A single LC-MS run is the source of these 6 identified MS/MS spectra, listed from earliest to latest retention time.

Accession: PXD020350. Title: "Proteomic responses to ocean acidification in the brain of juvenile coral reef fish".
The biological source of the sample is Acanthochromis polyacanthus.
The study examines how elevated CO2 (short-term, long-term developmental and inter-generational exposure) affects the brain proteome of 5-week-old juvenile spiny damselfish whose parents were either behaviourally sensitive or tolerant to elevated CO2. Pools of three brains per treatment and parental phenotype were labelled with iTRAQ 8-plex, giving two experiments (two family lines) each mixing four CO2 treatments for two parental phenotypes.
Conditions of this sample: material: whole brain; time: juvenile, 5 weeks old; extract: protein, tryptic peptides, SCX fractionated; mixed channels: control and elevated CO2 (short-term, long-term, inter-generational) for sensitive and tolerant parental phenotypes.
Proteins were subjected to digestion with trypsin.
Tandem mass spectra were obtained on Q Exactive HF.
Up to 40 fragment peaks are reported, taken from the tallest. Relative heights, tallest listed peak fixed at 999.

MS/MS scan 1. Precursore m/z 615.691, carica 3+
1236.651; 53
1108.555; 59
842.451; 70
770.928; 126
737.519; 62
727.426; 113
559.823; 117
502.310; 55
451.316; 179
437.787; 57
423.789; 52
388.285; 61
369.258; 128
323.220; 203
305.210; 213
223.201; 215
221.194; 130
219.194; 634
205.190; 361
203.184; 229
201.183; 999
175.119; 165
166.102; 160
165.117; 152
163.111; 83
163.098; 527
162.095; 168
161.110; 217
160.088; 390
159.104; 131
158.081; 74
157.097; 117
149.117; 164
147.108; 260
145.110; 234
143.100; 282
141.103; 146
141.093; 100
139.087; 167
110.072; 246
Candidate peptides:
  (+304.21)-K(+304.21)HEDFEK(+304.21) (0.90)
Modified residues: an iTRAQ 8-plex tag on the N-terminus, an iTRAQ 8-plex tag on K1 and an iTRAQ 8-plex tag on K7 | Molecular formula: C62[13C]21H133N20[15N]3O23 | Theoretical neutral mass: 1844.0560 Da | Backbone bonds with an ion: 5 of 6
Fragment assignments:
451.316 → y1
727.426 → y3
842.451 → y4
1108.555 → y6
369.258 → b1(2+)
437.787 → b2(2+)
502.310 → b3(2+)
559.823 → b4(2+)
110.072 → H immonium
305.210 → cleaved tag

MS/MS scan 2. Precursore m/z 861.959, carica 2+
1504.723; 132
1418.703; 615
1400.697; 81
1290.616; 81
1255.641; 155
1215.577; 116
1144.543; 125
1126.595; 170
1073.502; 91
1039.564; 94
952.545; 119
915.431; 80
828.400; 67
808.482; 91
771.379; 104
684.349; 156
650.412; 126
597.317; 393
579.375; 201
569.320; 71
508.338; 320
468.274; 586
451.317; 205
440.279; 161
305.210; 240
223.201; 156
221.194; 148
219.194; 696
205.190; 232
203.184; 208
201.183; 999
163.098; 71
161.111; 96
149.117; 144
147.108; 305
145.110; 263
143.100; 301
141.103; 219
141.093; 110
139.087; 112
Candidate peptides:
  (+304.21)-YESSGSGTAAGK(+304.21) (0.99)
Modified residues: an iTRAQ 8-plex tag on the N-terminus and an iTRAQ 8-plex tag on K12 | Molecular formula: C59[13C]14H119N19[15N]2O26 | Theoretical neutral mass: 1721.9046 Da | Backbone bonds with an ion: 10 of 11
Fragment assignments:
451.317 → y1
508.338 → y2
579.375 → y3
650.412 → y4
808.482 → y6
1039.564 → y9
1126.595 → y10
1255.641 → y11
468.274 → b1
597.317 → b2
684.349 → b3
771.379 → b4
828.400 → b5
915.431 → b6
1073.502 → b8
1144.543 → b9
1215.577 → b10
440.279 → a1
569.320 → a2
305.210 → cleaved tag

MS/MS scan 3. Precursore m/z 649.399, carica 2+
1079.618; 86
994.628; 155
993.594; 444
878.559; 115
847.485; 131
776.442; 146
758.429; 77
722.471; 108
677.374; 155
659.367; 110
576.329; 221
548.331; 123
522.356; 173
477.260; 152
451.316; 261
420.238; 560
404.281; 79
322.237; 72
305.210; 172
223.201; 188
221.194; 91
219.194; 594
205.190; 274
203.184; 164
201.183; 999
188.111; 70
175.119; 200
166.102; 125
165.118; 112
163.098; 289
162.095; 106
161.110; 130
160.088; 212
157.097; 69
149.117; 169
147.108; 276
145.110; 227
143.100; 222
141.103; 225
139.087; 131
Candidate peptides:
  (+304.21)-DGVTVAK(+304.21) (0.99)
Modified residues: an iTRAQ 8-plex tag on the N-terminus and an iTRAQ 8-plex tag on K7 | Molecular formula: C43[13C]14H100N14[15N]2O17 | Theoretical neutral mass: 1296.7863 Da | Backbone bonds with an ion: 6 of 6
Fragment assignments:
451.316 → y1
522.356 → y2
722.471 → y4
878.559 → y6
420.238 → b1
477.260 → b2
576.329 → b3
677.374 → b4
776.442 → b5
847.485 → b6
659.367 → b4-H2O
758.429 → b5-H2O
548.331 → a3
305.210 → cleaved tag

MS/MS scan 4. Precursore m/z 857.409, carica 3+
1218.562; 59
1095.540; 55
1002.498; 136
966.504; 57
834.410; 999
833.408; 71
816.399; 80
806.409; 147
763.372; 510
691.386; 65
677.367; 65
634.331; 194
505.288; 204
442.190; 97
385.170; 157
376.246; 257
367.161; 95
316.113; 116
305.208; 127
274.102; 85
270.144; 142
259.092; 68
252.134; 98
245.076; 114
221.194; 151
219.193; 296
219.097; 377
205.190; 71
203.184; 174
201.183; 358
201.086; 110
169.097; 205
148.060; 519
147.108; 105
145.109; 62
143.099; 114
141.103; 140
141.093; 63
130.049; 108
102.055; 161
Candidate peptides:
  (+304.21)-AEEEAPATDGAEEK(+304.21)DEAAE (0.99)
Modified residues: an iTRAQ 8-plex tag on the N-terminus and an iTRAQ 8-plex tag on K14 | Molecular formula: C92[13C]14H168N26[15N]2O45 | Theoretical neutral mass: 2569.2129 Da | Backbone bonds with an ion: 11 of 18
Fragment assignments:
148.060 → y1
219.097 → y2
966.504 → y6
1095.540 → y7
376.246 → b1
505.288 → b2
634.331 → b3
763.372 → b4
834.410 → b5
1002.498 → b7
1218.562 → b9
130.049 → y1-H2O
201.086 → y2-H2O
816.399 → b5-H2O
806.409 → a5
141.103 → internal-AP-CO
169.097 → internal-AP
245.076 → internal-DE
252.134 → internal-PAT-H2O
259.092 → internal-EE
270.144 → internal-PAT
274.102 → internal-TDG
316.113 → internal-DEA
385.170 → internal-PATD
442.190 → internal-PATDG
691.386 → internal-EEK(+304.21)
102.055 → E immonium
305.208 → cleaved tag

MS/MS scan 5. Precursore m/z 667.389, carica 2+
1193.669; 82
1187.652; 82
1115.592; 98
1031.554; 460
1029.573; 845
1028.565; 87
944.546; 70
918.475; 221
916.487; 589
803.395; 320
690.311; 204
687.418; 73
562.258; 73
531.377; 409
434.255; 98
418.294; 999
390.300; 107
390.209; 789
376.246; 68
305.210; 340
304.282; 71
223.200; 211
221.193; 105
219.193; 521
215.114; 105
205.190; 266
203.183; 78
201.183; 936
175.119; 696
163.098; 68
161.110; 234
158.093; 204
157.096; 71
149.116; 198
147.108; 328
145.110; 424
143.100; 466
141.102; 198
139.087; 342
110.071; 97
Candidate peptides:
  (+304.21)-LLIQGDSAGR (0.99)
Modified residues: an iTRAQ 8-plex tag on the N-terminus | Molecular formula: C50[13C]7H100N17[15N]O18 | Theoretical neutral mass: 1332.7668 Da | Backbone bonds with an ion: 6 of 9
Fragment assignments:
175.119 → y1
390.209 → y4
562.258 → y6
690.311 → y7
803.395 → y8
916.487 → y9
418.294 → b1
531.377 → b2
158.093 → y1-NH3
215.114 → y2-NH3
390.300 → a1
305.210 → cleaved tag

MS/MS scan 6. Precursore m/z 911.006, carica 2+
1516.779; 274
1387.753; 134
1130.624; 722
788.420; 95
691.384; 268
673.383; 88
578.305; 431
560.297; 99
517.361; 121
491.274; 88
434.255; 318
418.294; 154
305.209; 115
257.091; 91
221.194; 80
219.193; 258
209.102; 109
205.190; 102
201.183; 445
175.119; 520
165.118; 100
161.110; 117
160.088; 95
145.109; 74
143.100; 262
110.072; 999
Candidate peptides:
  (+304.21)-EGSIPPLVYSIADR (0.90)
Modified residues: an iTRAQ 8-plex tag on the N-terminus | Molecular formula: C75[13C]7H133N20[15N]O25 | Theoretical neutral mass: 1819.9987 Da | Backbone bonds with an ion: 5 of 13
Fragment assignments:
175.119 → y1
1130.624 → y10
1387.753 → y13
434.255 → b1
491.274 → b2
578.305 → b3
691.384 → b4
560.297 → b3-H2O
673.383 → b4-H2O
305.209 → cleaved tag